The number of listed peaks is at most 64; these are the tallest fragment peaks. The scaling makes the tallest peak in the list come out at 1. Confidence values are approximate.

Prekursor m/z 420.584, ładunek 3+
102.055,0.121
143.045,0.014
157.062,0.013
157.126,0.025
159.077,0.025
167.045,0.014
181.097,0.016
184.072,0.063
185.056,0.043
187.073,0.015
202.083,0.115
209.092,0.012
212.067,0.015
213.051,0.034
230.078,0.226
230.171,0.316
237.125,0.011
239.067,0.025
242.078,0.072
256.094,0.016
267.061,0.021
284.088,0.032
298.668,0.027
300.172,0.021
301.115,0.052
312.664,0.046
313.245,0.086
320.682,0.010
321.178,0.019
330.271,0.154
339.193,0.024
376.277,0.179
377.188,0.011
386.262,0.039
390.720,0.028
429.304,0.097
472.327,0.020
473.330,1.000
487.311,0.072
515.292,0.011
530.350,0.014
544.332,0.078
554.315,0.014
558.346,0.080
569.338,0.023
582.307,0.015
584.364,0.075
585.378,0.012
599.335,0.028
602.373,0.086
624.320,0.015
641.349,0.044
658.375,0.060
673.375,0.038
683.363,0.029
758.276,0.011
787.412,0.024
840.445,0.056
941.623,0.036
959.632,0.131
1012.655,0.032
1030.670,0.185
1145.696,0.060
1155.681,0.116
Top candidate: NDAK[TMT6plex]EPK[TMT6plex] (prob. 99%)
Modifications: a TMT 6/10/11-plex tag on K4 and a TMT 6/10/11-plex tag on K7 | Calculated mass: 1258.7287 Da | Matched intensity: 74% | Bond coverage: 6 of 6 | Protein match: ArfGAP with dual PH domains 1 (Adap1, E9PY16) | Location: 166-172 | Taxon: Mus musculus | Measured neutral mass: 1258.730 Da | Order taken from the database: none
Annotation:
- y2, 473.33
- tag ion, 230.17
- b2, 230.08
- y5, 1030.67
- y1, 376.28
- y4, 959.63
- imm(E), 102.06
- a2, 202.08
- internal-AK[TMT6plex], 429.30
- y3, 602.37
- internal-AK[TMT6plex]E, 558.35
- internal-DAK[TMT6plex], 544.33
- y3-H2O, 584.36
- internal-K[TMT6plex]E, 487.31
- b4, 658.38
- y6, 1145.70
- b3, 301.12
- b4-NH3, 641.35
- internal-DAK[TMT6plex]E, 673.38
- y4-H2O, 941.62
- b2-NH3, 213.05
- y5-H2O, 1012.66
- b3-NH3, 284.09
- internal-DA-CO, 159.08
- b5, 787.41
- b4-NH3++, 321.18
- internal-DA, 187.07
- b2-H2O, 212.07
- b4-H2O++, 320.68

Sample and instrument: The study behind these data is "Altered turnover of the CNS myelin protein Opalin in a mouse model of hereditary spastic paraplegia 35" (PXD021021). Biological source: Mus musculus. Recorded for this sample: material: brain myelin; mixed conditions: wild type and FA2H knockout at 6, 13 and 17 months. Enzyme: trypsin. Instrument used: LTQ Orbitrap Velos. Charge deconvolution was applied to those fragments whose charge was readable.